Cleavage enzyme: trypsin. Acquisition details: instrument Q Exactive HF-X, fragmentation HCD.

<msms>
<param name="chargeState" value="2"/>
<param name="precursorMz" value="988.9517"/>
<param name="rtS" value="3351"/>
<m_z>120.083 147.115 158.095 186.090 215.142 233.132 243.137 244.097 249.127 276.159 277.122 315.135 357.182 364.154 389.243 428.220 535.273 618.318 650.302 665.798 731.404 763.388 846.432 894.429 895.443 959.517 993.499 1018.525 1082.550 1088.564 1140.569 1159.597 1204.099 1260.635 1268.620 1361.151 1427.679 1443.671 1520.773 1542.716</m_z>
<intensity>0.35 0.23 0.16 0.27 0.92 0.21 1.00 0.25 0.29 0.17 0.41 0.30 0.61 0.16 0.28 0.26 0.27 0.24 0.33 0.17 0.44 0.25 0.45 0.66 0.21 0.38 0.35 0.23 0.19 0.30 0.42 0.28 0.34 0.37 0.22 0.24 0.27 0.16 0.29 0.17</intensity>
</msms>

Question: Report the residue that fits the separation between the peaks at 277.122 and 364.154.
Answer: The gap equals 87.032 and corresponds to serine (S), which has a residue mass of 87.032.

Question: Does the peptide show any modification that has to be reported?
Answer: No modification to report.

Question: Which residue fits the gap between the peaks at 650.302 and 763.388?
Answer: Observed difference: 113.086. Matching residue: leucine or isoleucine (L/I). Residue mass: 113.084.

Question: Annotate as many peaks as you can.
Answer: 120.083 (immonium F); 158.095 (y1-NH3); 244.097 (int ADG); 249.127 (a2); 277.122 (b2); 364.154 (b3); 535.273 (y5); 650.302 (y6); 763.388 (y7); 894.429 (y8); 993.499 (y9); 1140.569 (y10); 1427.679 (y13); 1542.716 (y14)

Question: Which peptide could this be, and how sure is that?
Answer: FESADGTEFVMIDTAGMR
ID confidence: 99%

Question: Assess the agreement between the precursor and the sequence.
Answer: The expected m/z is 988.9401, making the error +11.8 ppm.

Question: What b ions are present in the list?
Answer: b2 and b3.

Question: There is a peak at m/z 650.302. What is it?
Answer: At m/z 650.302 the ion is y6, which denotes the last 6 residues (DTAGMR), charge 1+.